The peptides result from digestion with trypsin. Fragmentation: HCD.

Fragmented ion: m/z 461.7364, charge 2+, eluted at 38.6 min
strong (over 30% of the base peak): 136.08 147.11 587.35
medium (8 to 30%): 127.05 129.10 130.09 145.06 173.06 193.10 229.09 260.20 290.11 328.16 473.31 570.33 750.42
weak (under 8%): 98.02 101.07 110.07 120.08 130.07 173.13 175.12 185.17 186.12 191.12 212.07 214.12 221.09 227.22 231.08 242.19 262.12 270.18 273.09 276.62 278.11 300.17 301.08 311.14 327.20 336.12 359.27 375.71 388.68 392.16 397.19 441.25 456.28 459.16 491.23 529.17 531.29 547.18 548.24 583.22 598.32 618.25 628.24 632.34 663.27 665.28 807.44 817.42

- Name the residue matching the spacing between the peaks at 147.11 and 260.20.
  The residue mass of leucine or isoleucine (L/I) is 113.08, which matches the gap of 113.09.

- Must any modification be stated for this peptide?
  No, none.

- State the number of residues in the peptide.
  Number of residues: 8.

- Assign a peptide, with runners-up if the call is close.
  DGYNNVIK
ID confidence: 99%

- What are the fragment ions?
  129.10 -> y1-18, 130.09 -> y1-17, 136.08 -> Imm-Y, 145.06 -> a2, 147.11 -> y1, 173.06 -> b2, 186.12 -> internal NV-28, 193.10 -> internal GY-28, 214.12 -> internal NV, 221.09 -> internal GY, 229.09 -> internal NN, 242.19 -> y2-18, 260.20 -> y2, 278.11 -> internal YN, 327.20 -> internal NVI, 328.16 -> internal NNV, 336.12 -> b3, 359.27 -> y3, 375.71 -> y6^2, 392.16 -> internal YNN, 441.25 -> internal NNVI, 456.28 -> y4-17, 473.31 -> y4, 491.23 -> internal YNNV, 547.18 -> b5-17, 570.33 -> y5-17, 587.35 -> y5, 663.27 -> b6, 750.42 -> y6, 807.44 -> y7

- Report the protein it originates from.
  Tropomodulin-2 isoform X1 (tmod2, A0AB32T8L0), residues 155 to 162.

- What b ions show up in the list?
  b2, b3 and b6.

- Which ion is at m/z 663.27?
  m/z 663.27: b6, the first 6 residues (DGYNNV), charge 1+.